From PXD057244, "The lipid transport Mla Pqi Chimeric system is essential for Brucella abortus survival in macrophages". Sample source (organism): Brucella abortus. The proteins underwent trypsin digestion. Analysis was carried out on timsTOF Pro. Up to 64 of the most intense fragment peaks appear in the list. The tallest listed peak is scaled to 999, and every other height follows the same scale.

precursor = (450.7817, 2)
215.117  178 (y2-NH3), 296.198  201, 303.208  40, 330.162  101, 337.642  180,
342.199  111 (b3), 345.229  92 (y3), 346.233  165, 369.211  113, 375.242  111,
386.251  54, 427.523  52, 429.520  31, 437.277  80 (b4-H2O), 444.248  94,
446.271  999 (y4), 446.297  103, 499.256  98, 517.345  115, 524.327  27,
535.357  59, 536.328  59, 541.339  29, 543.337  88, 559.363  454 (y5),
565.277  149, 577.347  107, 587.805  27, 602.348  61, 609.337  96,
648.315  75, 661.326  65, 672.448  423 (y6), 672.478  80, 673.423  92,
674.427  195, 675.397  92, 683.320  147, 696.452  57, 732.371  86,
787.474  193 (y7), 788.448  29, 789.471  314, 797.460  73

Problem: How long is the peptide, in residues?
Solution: It has 8 residues.

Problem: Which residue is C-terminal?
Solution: Arginine (R)

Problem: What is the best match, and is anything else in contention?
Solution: LDLITIGR
Probability: 99%
Could also be: -

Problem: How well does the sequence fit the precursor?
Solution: Calculated m/z 450.7793 implies an error of +5.4 ppm.

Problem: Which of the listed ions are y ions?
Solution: y3, y4, y5, y6 and y7.